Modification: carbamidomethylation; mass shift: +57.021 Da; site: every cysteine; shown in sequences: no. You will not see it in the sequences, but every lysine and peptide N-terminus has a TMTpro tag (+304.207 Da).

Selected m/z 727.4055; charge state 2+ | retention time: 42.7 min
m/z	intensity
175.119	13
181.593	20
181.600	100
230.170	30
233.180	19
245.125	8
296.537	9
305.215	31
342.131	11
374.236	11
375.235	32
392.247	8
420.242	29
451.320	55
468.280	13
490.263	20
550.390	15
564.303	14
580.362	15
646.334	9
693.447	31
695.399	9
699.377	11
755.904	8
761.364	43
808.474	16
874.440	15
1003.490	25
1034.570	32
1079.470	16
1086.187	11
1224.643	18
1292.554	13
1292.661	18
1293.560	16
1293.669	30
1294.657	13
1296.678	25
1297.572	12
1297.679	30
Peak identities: 451.320 [y1+]; 580.362 [y2+]; 693.447 [y3+]; 808.474 [y4+]; 1034.570 [y6+]; 420.242 [b1+]; 646.334 [b3+]; 761.364 [b4+]; 874.440 [b5+]; 1003.490 [b6+]; 392.247 [a1+]; 342.131 [internal-PED]; 305.215 [cleaved tag]
Best hit: S[Formyl]PEDLEK - 90%
Theoretical neutral mass: 1452.7957 Da | Precursor error: +0.5 ppm | Matched intensity: 37% | Bonds covered: 5 of 6 | Order not fixed by the main ion series: P2-E3

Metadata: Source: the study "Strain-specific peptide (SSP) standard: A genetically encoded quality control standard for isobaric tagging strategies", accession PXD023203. Species: Mus musculus. Recorded for this sample: material: liver; mixed channels: liver from 8 mouse strains (129S1/SvImJ, A/J, C57BL/6J, CAST/EiJ, NOD/ShiLtJ, NZO/HlLtJ, PWK/PhJ, WSB/EiJ). The peptides come from proteins digested with trypsin. The spectra come from Orbitrap Eclipse, and fragmentation was by HCD.